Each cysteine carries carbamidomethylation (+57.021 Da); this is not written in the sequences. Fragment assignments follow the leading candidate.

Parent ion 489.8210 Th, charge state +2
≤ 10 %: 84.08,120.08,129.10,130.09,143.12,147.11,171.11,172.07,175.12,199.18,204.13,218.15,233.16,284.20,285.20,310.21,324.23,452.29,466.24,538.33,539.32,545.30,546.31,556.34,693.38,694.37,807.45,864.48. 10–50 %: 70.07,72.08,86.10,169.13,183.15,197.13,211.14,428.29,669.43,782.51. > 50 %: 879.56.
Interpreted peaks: 147.11 -> y1 | 218.15 -> y2 | 428.29 -> y4 | 556.34 -> y5 | 669.43 -> y6 | 782.51 -> y7 | 879.56 -> y8 | 197.13 -> b2 | 310.21 -> b3 | 129.10 -> y1-H2O | 130.09 -> y1-NH3 | 539.32 -> y5-NH3 | 169.13 -> a2 | 183.15 -> internal PI-CO | 211.14 -> internal PI | 324.23 -> internal PIL | 452.29 -> internal PILQ | 70.07 -> P immonium | 72.08 -> V immonium | 84.08 -> K-NH3 immonium | 86.10 -> L/I immonium
Sequence: VPILQPLAK
Posterior probability: 99%
Lower-ranked matches: n/a
Mods: none
Error: +0.1 ppm
Bond coverage: 7 of 8
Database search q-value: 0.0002
Observed mass: 977.627 Da
Residues the ladder does not order: P6-L7

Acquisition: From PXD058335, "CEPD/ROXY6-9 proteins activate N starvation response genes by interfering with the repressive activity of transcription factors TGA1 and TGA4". Sample source (organism): Arabidopsis thaliana. Sample conditions: strain: Col-0; material: root; treatment: biotin 150 µM, 1 h; extract: streptavidin pull-down of biotinylated proteins. Protease used: trypsin. Instrument used: Q Exactive HF. Fragment peaks have been charge-reduced to 1+ wherever their charge could be determined.